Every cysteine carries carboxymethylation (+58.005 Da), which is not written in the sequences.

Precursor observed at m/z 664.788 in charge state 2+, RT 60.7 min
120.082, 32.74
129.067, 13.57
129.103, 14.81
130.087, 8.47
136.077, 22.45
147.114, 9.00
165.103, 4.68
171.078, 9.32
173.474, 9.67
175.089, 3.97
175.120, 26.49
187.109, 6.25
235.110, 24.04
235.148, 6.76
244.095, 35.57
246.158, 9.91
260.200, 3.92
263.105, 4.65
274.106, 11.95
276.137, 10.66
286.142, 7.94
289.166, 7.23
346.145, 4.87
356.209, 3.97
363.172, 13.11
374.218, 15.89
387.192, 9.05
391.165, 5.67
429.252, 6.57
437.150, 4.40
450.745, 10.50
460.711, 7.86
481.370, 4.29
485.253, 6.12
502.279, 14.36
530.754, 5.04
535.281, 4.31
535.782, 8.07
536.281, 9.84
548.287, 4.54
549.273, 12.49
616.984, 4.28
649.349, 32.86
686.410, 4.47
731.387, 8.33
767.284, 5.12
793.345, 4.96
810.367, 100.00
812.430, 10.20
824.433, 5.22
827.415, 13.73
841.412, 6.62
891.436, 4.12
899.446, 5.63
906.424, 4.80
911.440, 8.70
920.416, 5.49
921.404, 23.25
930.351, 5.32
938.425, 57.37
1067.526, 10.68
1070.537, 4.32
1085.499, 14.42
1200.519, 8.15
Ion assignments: y1 +R (175.12) | y2 +A (246.16) | y3 +Q (374.22) | y4 +Q (502.28) | y5 +F (649.35) | y6 +C (810.37) | y7 +Q (938.43) | y8 +F (1085.50) | y9 +D (1200.52) | b2 +GA (129.07) | b3 +D (244.10) | b4 +F (391.17) | y3-18 (356.21) | y4-17 (485.25) | y6-17 (793.35) | y7-17 (921.40) | a4 (363.17) | internal DF-28 (235.11) | internal DF (263.11) | internal FQ (276.14) | internal FQC (437.15) | immonium F (120.08)
Top hit: GADFQCFQQAR (confidence 99%)
Modified residues: only the fixed ones
Theoretical neutral mass: 1327.5615 Da
Matched intensity: 59%
Bond coverage: 9 of 10
Order not fixed by the main ion series: G1-A2

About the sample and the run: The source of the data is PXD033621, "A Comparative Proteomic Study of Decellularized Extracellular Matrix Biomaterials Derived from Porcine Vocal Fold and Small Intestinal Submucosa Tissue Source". The biological material was derived from Sus scrofa. Sample conditions: material: small intestinal submucosa; treatment: decellularized (commercial). Digested with trypsin. Measurements were performed with Orbitrap Fusion as the instrument.